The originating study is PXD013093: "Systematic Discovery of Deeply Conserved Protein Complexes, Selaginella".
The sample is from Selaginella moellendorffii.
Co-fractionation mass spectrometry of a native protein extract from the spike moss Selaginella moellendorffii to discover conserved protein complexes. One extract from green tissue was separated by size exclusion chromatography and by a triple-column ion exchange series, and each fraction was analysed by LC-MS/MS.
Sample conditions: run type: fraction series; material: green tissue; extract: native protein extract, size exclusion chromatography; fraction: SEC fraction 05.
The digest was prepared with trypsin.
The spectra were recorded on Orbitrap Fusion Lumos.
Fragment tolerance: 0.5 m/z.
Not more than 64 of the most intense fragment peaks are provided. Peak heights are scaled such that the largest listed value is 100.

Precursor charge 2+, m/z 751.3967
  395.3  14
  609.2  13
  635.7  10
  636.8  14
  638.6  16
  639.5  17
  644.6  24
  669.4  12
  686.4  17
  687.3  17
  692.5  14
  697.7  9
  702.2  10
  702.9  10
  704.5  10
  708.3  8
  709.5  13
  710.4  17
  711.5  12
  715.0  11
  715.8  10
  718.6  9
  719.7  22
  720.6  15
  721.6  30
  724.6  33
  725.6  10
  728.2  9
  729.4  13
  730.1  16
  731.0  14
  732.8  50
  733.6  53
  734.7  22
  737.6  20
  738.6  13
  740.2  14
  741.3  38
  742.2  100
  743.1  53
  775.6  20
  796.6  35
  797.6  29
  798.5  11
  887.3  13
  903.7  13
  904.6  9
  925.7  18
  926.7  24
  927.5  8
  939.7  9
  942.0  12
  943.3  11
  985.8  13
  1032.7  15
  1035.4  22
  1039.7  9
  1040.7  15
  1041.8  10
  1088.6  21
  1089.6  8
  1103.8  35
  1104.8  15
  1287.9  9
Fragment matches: y11++ = 644.6, b7-NH3 = 710.4, p-H2O++ = 742.2, y9 = 1103.8, y9 M+1 = 1104.8
Candidate peptides: {"LTAIAEKEEQQNK": "99%"}
Precursor mass error: +0.3 ppm | Backbone bonds with an ion: 2 of 12 | Neutral mass: 1500.779 Da